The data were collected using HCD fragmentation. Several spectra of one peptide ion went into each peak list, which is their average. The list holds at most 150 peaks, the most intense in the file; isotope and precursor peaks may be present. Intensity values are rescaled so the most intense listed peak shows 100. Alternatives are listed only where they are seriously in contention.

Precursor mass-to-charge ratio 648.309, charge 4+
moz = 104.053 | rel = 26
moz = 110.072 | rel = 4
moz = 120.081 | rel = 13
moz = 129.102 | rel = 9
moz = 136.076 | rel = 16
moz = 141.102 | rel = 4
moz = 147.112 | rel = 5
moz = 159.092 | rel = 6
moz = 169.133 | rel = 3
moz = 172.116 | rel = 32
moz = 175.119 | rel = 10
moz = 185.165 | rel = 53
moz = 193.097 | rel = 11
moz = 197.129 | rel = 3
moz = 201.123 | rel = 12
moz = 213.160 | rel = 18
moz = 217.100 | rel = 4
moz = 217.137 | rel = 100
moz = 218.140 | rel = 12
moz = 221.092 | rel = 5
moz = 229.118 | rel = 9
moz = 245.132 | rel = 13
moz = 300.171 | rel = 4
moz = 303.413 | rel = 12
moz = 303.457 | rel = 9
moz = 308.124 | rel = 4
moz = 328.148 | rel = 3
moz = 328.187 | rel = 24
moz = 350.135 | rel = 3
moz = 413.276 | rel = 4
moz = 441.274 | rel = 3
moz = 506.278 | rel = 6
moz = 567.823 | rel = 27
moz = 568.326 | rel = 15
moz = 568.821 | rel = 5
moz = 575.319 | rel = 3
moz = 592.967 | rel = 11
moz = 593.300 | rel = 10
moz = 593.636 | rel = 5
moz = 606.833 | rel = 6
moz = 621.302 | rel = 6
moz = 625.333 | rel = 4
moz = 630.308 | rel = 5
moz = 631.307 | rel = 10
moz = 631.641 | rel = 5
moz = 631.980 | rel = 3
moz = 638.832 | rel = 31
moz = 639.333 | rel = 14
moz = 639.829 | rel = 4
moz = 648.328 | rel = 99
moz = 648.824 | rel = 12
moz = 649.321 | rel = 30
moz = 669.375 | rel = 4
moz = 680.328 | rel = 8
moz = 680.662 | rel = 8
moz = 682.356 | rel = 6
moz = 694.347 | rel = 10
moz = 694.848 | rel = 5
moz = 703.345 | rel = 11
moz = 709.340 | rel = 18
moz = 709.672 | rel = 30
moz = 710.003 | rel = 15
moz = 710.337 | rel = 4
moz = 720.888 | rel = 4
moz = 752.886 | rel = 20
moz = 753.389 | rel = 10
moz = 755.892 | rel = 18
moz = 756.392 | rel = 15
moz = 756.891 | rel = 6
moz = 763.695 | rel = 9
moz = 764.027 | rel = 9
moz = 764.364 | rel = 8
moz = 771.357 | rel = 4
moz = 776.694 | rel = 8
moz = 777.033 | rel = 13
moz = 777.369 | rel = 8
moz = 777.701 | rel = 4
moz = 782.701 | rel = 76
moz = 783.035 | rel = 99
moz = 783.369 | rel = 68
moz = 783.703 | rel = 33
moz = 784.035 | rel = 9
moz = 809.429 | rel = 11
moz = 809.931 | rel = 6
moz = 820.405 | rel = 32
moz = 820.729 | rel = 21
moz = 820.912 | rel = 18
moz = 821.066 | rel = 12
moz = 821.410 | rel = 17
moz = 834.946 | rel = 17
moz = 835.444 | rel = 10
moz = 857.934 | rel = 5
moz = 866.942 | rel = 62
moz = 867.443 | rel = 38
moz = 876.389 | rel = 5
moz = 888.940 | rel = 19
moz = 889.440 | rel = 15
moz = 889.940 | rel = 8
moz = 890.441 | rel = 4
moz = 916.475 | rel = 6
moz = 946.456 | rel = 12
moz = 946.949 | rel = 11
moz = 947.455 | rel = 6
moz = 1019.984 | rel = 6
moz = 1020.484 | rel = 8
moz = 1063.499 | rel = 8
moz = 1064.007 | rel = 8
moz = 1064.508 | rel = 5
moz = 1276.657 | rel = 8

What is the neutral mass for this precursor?
Taking the proton mass 1.00728 off the m/z and then multiplying by 4 gives 2589.207 Da.

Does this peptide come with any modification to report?
None to report.

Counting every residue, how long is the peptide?
21 residues in total.

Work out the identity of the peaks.
y(1) +R (175.119), y(9)++ (567.823), y(10)++ +D (625.333), y(11)++ +N (682.356), y(12)++ +F (755.892), y(13)++ +E (820.405), y(14)++ +H (888.940), y(14)+++ (592.967), y(15)++ +D (946.456), y(15)+++ (631.307), y(16)++ +F (1019.984), y(16)+++ (680.328), y(17)++ +S (1063.499), y(17)+++ (709.340), y(18)+++ +Y (763.695), y(19)+++ +G (782.701), b(2) +MI (245.132), y(5)-NH3 (669.375), a(2) (217.137), int(GY-CO) (193.097), int(TV) (201.123), int(GY) (221.092), int(GYS) (308.124), int(SFD) (350.135), immonium M (104.053), immonium H (110.072), immonium F (120.081), immonium Y (136.076), a(2) isotope (218.140), y(9)++ isotope (568.326), y(9)++ 2nd isotope (568.821), y(14)+++ isotope (593.300), y(14)+++ 2nd isotope (593.636), y(15)+++ isotope (631.641), y(15)+++ 2nd isotope (631.980), y(16)+++ isotope (680.662), y(17)+++ isotope (709.672), y(17)+++ 2nd isotope (710.003), y(17)+++ 3rd isotope (710.337), y(12)++ isotope (756.392), y(12)++ 2nd isotope (756.891), y(18)+++ isotope (764.027), y(18)+++ 2nd isotope (764.364), y(19)+++ isotope (783.035), y(19)+++ 2nd isotope (783.369), y(19)+++ 3rd isotope (783.703), y(13)++ isotope (820.912), y(13)++ 2nd isotope (821.410), y(14)++ isotope (889.440), y(14)++ 2nd isotope (889.940), y(14)++ 3rd isotope (890.441), y(15)++ isotope (946.949), y(15)++ 2nd isotope (947.455), y(16)++ isotope (1020.484), y(17)++ isotope (1064.007), y(17)++ 2nd isotope (1064.508)

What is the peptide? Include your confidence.
MIGYSFDHEFNDTFTVRQNLR
Conf.: 0.99

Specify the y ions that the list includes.
y1, y9, y10, y11, y12, y13, y14, y15, y16, y17, y18 and y19.

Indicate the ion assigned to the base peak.
Ion a(2) is the peak at m/z 217.137: the first 2 residues (MI), charge 1+, minus CO.

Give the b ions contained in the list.
b2.